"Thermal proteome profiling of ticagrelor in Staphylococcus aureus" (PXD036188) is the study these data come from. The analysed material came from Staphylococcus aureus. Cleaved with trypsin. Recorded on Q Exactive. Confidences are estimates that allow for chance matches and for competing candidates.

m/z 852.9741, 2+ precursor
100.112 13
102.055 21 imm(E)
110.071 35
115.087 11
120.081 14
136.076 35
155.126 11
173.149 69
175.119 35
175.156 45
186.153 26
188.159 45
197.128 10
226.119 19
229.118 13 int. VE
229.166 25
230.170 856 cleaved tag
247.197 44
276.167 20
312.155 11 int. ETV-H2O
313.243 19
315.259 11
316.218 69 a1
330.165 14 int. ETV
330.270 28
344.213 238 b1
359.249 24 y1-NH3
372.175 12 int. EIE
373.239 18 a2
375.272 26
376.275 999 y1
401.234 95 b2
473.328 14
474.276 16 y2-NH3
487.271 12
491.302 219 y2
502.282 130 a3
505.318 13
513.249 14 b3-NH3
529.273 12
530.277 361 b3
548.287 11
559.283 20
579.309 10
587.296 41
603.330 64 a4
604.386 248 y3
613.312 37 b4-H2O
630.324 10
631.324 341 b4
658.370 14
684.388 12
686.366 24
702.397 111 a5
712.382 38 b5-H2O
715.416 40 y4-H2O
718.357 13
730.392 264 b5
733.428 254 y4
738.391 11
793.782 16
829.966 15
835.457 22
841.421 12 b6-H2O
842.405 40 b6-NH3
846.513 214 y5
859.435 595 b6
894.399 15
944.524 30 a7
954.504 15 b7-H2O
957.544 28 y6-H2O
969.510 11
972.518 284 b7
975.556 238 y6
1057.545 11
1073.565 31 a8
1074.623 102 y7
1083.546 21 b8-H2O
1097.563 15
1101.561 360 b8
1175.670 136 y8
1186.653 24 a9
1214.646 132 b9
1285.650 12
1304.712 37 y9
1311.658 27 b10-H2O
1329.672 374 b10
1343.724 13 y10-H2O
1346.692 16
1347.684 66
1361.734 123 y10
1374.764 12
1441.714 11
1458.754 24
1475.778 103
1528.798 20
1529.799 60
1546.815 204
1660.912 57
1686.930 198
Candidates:
#1 [TMT6plex]-NGETVEIEIDK[TMT6plex] (99%)
Elemental formula: C68[13C]8H127N15[15N]2O26 | Calculated mass: 1703.9347 Da | Precursor error: -0.6 ppm | Matched intensity: 82% | Protein match: Pyruvate carboxylase (pycA, A0A0H3JRU9) | Residues: 1012-1022